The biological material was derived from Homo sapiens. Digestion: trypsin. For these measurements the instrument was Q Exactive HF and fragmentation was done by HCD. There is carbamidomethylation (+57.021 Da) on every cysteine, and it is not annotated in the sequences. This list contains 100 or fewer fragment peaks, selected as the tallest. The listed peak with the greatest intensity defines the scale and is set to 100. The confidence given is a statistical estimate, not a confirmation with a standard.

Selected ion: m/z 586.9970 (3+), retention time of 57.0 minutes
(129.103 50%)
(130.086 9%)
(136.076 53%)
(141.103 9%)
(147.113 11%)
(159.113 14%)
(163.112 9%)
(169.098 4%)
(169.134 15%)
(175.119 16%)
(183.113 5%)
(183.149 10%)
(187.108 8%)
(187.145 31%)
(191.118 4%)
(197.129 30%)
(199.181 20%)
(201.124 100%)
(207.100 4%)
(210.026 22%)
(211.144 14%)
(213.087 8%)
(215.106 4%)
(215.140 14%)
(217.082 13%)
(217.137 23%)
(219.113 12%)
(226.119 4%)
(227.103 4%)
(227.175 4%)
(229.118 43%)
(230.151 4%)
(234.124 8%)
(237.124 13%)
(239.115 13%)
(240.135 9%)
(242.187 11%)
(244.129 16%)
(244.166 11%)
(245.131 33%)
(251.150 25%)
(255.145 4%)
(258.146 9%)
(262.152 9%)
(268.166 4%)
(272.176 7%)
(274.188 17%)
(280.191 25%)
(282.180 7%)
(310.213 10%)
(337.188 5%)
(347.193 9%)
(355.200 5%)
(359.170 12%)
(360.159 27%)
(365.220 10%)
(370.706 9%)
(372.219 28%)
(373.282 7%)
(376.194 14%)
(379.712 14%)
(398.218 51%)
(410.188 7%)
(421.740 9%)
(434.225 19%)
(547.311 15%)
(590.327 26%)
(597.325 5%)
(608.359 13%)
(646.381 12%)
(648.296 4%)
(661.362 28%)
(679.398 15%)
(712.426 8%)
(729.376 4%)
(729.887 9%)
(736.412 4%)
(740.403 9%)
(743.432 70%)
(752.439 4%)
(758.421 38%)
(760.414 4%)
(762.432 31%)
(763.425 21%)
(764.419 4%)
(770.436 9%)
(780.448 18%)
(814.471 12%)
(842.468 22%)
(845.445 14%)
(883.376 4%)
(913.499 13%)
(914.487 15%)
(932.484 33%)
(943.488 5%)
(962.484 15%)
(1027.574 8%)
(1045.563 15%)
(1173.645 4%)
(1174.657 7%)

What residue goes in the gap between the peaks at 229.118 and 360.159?
The peaks are 131.041 apart, matching methionine (M) with residue mass 131.040.

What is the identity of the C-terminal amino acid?
Arginine, R.

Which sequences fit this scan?
DIMLIKLSSPATLNSR 0.99

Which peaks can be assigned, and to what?
175.119 [y1], 262.152 [y2], 376.194 [y3], 590.327 [y5], 661.362 [y6], 758.421 [y7], 379.712 [y7++], 845.445 [y8], 932.484 [y9], 1045.563 [y10], 1173.645 [y11], 229.118 [b2], 360.159 [b3], 359.170 [y3-NH3], 740.403 [y7-H2O], 370.706 [y7-H2O++], 914.487 [y9-H2O], 201.124 [a2]

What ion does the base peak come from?
The annotation at m/z 201.124 is a2, which stands for the first 2 residues (DI), charge 1+, minus CO.

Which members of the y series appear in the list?
y1, y2, y3, y5, y6, y7, y8, y9, y10 and y11.

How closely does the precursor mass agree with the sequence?
Since the calculated m/z is 586.9976, the error works out to -1.0 ppm.